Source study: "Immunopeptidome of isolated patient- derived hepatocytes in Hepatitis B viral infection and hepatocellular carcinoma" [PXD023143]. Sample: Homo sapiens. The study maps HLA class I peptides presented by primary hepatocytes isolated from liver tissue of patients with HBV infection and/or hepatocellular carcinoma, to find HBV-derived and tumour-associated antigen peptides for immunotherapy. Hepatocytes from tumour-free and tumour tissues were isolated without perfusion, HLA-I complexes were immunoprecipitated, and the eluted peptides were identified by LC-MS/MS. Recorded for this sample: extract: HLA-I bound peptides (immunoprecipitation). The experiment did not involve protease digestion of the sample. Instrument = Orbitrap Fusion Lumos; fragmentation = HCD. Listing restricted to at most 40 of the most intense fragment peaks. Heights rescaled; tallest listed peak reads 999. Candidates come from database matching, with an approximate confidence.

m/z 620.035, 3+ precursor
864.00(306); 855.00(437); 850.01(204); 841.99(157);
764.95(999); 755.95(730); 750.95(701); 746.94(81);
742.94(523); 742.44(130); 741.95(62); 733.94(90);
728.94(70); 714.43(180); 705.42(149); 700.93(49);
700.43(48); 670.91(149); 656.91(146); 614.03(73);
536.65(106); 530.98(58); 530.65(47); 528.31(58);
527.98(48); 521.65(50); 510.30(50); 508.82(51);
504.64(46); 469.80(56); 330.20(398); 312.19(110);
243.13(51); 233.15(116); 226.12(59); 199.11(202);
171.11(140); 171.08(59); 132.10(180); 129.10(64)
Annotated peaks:
| m/z | ion |
|---|---|
| 132.10 | y1 |
| 171.11 | int TP-CO |
| 199.11 | int TP |
| 226.12 | int PQ |
| 233.15 | y2 |
| 312.19 | y3-H2O |
| 330.20 | y3 |
| 508.82 | b8²⁺ |
| 614.03 | p-H2O³⁺ |
| 670.91 | b11²⁺ |
| 705.42 | b12-H2O²⁺ |
| 714.43 | b12²⁺ |
| 755.95 | b13-H2O²⁺ |
| 764.95 | b13²⁺ |
| 855.00 | b15-H2O²⁺ |
| 864.00 | b15²⁺ |
Proposed peptide: IVRYTRKVPQVSTPTL
Probability: 90%
Formula: C84H144N24O23
Calculated monoisotopic mass: 1857.0836 Da
Explained intensity: 59%
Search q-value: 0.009
Protein's organism: Bos taurus
Residues whose order the peaks leave open: I1-V8, P9-V11